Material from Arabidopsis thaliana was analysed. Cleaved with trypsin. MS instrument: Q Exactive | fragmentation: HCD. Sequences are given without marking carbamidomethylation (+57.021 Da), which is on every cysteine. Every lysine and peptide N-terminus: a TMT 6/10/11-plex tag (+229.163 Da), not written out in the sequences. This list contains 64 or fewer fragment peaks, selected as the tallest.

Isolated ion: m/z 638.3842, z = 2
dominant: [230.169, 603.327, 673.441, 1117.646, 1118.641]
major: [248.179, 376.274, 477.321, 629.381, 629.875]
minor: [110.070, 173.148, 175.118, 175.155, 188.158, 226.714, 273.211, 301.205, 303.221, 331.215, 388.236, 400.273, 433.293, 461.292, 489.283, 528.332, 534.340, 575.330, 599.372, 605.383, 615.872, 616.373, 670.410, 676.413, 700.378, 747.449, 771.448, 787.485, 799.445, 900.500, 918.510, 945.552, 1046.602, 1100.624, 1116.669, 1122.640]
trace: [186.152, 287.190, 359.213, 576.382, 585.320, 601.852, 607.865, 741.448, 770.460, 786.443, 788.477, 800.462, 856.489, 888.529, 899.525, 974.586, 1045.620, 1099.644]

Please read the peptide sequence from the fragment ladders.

From precursor m/z 638.3842 and charge 2+, the neutral mass comes to 1274.754 Da.

The y series is read from the C-terminus and starts from water plus a proton (19.018):
y1 376.274: +357.256 = K(+229.16)
y2 477.321: +101.047 = T
y3 576.382: +99.061 = V
y4 673.441: +97.059 = P
y5 787.485: +114.044 = N
y6 888.529: +101.044 = T
y7 945.552: +57.023 = G
From: last y ion; to: whole peptide (MH+); difference: 330.21 = T with the terminal +229.16

b ladder, starting at 1.007 for a proton, read from the N-terminus:
b1 331.215: +330.208 = T with the terminal +229.16
b2 388.236: +57.021 = G
b3 489.283: +101.047 = T
b4 603.327: +114.044 = N
b5 700.378: +97.051 = P
b6 799.445: +99.067 = V
b7 900.500: +101.055 = T
Gap between the last b ion and the whole peptide (MH+, less water): 357.25 = K(+229.16)

The matched sequence, TGTNPVTK, has a theoretical mass of 1274.760 Da.

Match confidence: 99%
Assigned peaks:
376.274 → y1
477.321 → y2
576.382 → y3
673.441 → y4
787.485 → y5
888.529 → y6
945.552 → y7
331.215 → b1
388.236 → b2
489.283 → b3
603.327 → b4
700.378 → b5
799.445 → b6
900.500 → b7
770.460 → y5-NH3
585.320 → b4-H2O
303.221 → a1
461.292 → a3
575.330 → a4
771.448 → a6
629.381 → prec-H2O++
629.875 → prec-NH3++
230.169 → cleaved tag
788.477 → y5 isotope
800.462 → b6 isotope